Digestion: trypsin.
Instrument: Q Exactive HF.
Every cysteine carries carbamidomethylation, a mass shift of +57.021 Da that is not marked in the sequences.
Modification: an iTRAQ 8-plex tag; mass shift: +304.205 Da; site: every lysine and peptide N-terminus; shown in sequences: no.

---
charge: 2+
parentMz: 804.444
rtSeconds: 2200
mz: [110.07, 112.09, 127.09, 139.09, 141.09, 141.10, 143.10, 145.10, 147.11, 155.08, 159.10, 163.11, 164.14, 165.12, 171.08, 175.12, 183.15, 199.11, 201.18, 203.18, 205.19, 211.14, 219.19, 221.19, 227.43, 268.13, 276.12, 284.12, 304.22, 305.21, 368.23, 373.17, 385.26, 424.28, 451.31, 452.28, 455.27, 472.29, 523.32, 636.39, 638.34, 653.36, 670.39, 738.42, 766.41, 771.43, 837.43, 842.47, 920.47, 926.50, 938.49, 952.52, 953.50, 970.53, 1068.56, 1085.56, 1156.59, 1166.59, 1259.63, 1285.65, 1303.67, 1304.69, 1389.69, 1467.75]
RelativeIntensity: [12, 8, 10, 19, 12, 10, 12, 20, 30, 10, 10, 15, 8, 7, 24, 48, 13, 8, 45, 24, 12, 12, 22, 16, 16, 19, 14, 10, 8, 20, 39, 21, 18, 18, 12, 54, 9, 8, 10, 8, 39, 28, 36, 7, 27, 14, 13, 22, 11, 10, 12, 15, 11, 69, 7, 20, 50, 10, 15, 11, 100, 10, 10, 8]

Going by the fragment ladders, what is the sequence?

The 2+ precursor ion, m/z 804.444, has neutral mass 1606.873 Da.

From a start of water plus a proton (19.018), the y ions read from the C-terminal end:
y1 175.12: +156.10 = R
y3 385.26: +210.14 = possibly L/I + P (order not shown)
y4 472.29: +87.03 = S
y6 670.39: +198.10 = possibly P + T (order not shown)
y7 771.43: +101.04 = T
y8 842.47: +71.04 = A
y9 970.53: +128.06 = Q
y10 1085.56: +115.03 = D
y11 1156.59: +71.03 = A
From the final y ion to the full peptide (MH+): 451.29 = F with the terminal +304.21

b series, N-terminal end first, starting from the mass of a proton (1.007):
b1 452.28: +451.27 = F with the terminal +304.21
b2 523.32: +71.04 = A
b4 766.41: +243.09 = possibly D + Q, or E + N, or G + W (order not shown)
b6 938.49: +172.08 = possibly A + T (order not shown)

The steps fix FADQAT<198.10>S<210.14>R, where a mass stands for residues that they leave open.

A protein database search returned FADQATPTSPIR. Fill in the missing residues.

198.10 Da is PT, whose residues add up to 198.100.
210.14 Da is PI, whose residues add up to 210.137.
The peptide's calculated mass is 1606.862 Da.

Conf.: fairly confident
Ion assignments: 175.12: y1, 385.26: y3, 472.29: y4, 670.39: y6, 771.43: y7, 842.47: y8, 970.53: y9, 1085.56: y10, 1156.59: y11, 452.28: b1, 523.32: b2, 766.41: b4, 938.49: b6, 368.23: y3-NH3, 455.27: y4-NH3, 653.36: y6-NH3, 952.52: y9-H2O, 953.50: y9-NH3, 920.47: b6-H2O, 424.28: a1, 183.15: int(PI-CO), 199.11: int(TP), 211.14: int(PI), 112.09: imm R-NH3